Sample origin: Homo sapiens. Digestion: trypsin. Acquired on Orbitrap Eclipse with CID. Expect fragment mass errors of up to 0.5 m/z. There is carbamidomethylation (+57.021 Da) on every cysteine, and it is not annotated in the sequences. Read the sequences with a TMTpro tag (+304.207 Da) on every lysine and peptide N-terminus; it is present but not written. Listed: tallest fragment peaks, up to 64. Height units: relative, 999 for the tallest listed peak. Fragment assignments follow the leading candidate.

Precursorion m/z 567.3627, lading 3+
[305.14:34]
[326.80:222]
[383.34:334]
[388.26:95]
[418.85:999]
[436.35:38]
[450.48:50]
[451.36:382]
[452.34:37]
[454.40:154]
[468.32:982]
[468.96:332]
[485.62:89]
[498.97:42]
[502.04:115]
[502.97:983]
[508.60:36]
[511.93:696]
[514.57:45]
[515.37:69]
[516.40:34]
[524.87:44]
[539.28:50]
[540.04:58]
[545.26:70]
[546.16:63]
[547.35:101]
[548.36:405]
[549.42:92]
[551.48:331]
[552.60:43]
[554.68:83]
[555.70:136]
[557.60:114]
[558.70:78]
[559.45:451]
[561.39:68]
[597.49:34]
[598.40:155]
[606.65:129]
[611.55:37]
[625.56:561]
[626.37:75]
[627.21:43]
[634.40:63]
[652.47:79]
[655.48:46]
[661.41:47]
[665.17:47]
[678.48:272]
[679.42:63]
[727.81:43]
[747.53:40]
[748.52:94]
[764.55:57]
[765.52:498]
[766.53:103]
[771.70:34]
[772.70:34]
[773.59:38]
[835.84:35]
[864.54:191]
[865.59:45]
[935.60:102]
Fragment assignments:
451.36,y1
678.48,y3
864.54,y5
524.87,y7^2
515.37,b2
652.47,b3
326.80,b3^2
418.85,b5^2
511.93,b7^2
625.56,b9^2
547.35,y2-H2O
548.36,y2-NH3
661.41,y3-NH3
634.40,b3-H2O
502.97,b7-H2O^2
559.45,b8-H2O^2
383.34,b4^2 or y4^2
468.32,y6^2 or b6^2
748.52,y4-NH3 or b4-NH3
765.52,y4 or b4
935.60,y6 or b6
452.34,y1 13C
549.42,y2-NH3 13C
679.42,y3 13C
865.59,y5 13C
Likeliest peptide: PLHLAVSLNK (0.99)
Modifications: only the fixed ones
Formula: C66[13C]14H136N16[15N]4O19
Monoisotopic mass: 1699.0642 Da
Error: +1.2 ppm
Intensity explained: 72%
Protein: S-arrestin (SAG, P10523)
Measured neutral mass: 1699.066 Da